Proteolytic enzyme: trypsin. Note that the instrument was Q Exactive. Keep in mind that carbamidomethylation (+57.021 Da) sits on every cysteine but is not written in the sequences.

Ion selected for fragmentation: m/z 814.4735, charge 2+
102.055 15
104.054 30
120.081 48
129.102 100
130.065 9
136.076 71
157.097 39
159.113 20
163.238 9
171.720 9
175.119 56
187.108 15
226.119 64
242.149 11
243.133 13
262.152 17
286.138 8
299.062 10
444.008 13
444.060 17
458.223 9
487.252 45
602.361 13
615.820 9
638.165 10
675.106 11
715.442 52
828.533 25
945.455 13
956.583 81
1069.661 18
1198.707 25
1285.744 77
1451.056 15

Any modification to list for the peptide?
No, none.

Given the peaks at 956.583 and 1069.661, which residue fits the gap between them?
The separation is 113.078, consistent with leucine or isoleucine (L/I) at residue mass 113.084.

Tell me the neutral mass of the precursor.
M = (m/z − 1.00728) × 2 = 1626.932 Da.

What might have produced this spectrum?
GVSVSELQILNSLIR
Certainty: 99%
Runners-up: nothing close

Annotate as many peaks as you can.
102.06 is imm E, 129.10 is a2, 157.10 is b2, 159.11 is int(VS-28), 175.12 is y1, 187.11 is int(VS), 226.12 is b3-18, 242.15 is int(LQ), 243.13 is int(EL), 458.22 is int(SELQ), 602.36 is y5, 715.44 is y6, 828.53 is y7, 956.58 is y8, 1069.66 is y9, 1198.71 is y10, 1285.74 is y11

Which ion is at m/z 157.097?
The m/z 157.097 peak is b2, meaning the first 2 residues (GV), charge 1+.